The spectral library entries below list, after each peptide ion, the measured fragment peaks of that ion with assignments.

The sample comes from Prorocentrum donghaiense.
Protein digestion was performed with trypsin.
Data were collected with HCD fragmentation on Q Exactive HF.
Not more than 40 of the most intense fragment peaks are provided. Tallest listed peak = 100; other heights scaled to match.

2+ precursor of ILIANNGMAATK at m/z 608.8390
112.6373	5	?
113.0872	4	?
122.4420	5	?
129.1020	7	y1-H2O+
147.1130	7	y1+
157.1333	8	internal IA-CO
171.1486	50	?
185.1286	9	internal IA
185.1647	32	?
199.1438	59	?
199.1796	100	a2+
206.3260	5	?
213.1595	8	?
226.1162	5	?
227.1751	81	b2+
248.1587	7	y2+
304.3702	6	?
312.2281	20	?
330.1427	4	?
371.9811	5	?
383.3003	6	?
390.2320	17	y4+
569.2828	5	?
578.2951	6	y6+
689.7673	6	?
742.3842	6	?
789.3565	7	y8-NH3+
805.4359	29	?
806.3986	11	?
877.4147	52	y9+
904.5057	7	?
957.4020	5	?
990.4990	41	y10+
1017.5854	8	?
Estimated confidence: 0.99